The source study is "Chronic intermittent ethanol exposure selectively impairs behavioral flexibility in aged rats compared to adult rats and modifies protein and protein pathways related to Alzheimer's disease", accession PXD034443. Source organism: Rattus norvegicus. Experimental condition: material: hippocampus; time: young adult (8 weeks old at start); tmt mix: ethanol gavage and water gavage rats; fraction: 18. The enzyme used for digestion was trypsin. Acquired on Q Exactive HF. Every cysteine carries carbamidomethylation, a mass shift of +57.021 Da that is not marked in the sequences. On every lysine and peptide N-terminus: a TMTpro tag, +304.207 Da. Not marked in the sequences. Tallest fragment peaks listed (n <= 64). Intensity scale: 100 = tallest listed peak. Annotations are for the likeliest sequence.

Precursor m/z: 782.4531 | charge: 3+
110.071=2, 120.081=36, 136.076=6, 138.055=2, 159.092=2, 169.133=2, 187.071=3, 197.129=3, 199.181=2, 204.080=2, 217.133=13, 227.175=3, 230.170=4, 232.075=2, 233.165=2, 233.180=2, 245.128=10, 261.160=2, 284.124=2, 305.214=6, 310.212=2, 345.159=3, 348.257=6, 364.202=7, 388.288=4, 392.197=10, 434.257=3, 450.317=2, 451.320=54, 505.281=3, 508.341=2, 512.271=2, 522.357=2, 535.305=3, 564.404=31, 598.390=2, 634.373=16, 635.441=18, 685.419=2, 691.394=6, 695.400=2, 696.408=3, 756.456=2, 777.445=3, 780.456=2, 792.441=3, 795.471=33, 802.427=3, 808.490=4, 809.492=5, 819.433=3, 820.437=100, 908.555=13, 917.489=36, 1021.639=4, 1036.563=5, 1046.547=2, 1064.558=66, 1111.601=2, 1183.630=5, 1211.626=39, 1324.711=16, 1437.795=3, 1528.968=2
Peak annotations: 451.320 = y_1 +K, 564.404 = y_2 +I, 635.441 = y_3 +A, 795.471 = y_4 +C, 908.555 = y_5 +L, 1021.639 = y_6 +L, 434.257 = b_1 +E, 535.305 = b_2 +T, 634.373 = b_3 +V, 691.394 = b_4 +G, 820.437 = b_5 +E, 917.489 = b_6 +P, 1064.558 = b_7 +F, 1211.626 = b_8 +F, 1324.711 = b_9 +L, 1437.795 = b_10 +L, 802.427 = b_5-H2O, 1046.547 = b_7-H2O, 792.441 = a_5, 1036.563 = a_7, 1183.630 = a_8, 187.071 = GE internal, 199.181 = LL-CO internal, 204.080 = CA-CO internal, 217.133 = PF-CO internal, 227.175 = LL internal, 232.075 = CA internal, 233.165 = FL-CO internal, 245.128 = PF internal, 261.160 = FL internal, 284.124 = GEP internal, 345.159 = LCA internal, 392.197 = PFF internal, 505.281 = PFFL internal, 120.081 = imm F, 305.214 = whole tag
First choice: ETVGEPFFLLLCAIK
Match probability: 99%
Mods: only the fixed ones; Elemental formula: C98[13C]14H179N19[15N]4O28S; Mass error: +0.6 ppm; Share of listed intensity explained: 87%; Bond coverage: 14 of 14; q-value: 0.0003; Residues the ladder does not order: none